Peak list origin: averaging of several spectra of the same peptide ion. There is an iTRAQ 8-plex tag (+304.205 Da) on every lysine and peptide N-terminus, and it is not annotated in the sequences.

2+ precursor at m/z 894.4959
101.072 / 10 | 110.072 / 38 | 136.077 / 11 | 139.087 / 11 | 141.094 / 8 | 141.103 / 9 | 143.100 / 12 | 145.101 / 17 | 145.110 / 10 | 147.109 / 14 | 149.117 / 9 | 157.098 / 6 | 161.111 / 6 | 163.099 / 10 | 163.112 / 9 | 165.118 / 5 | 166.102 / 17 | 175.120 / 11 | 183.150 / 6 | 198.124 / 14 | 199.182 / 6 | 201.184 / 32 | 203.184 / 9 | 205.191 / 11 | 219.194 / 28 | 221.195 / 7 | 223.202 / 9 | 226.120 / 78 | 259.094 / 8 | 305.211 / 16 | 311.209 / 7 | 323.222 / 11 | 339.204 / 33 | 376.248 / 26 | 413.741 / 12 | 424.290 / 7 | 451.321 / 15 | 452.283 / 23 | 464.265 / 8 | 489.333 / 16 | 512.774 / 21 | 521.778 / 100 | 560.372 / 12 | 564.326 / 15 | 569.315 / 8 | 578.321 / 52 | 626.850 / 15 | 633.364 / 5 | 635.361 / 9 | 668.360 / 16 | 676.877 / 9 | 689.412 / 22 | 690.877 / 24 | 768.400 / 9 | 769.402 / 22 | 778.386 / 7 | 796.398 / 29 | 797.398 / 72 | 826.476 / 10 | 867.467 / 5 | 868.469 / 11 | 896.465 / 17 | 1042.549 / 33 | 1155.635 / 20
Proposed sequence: AIAEHTDLPQILY
Assignment confidence: secure
Runners-up: -
PTMs: only the fixed ones; Chemical formula: C75[13C]7H130N19[15N]O24; Residues the ladder does not order: I11-Y13
Peak annotations: 101.072 Q immonium; 110.072 H immonium; 136.077 Y immonium; 305.211 whole tag; 339.204 int LPQ; 376.248 b1; 452.283 int LPQI; 464.265 b6^2; 489.333 b2; 512.774 b7-H2O^2; 521.778 b7^2; 560.372 b3; 569.315 b8-H2O^2; 578.321 b8^2; 626.850 b9^2; 633.364 y5; 689.412 b4; 690.877 b10^2; 826.476 b5; 1042.549 b7; 1155.635 b8

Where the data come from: Source organism: Escherichia coli. The experiment used HCD for fragmentation.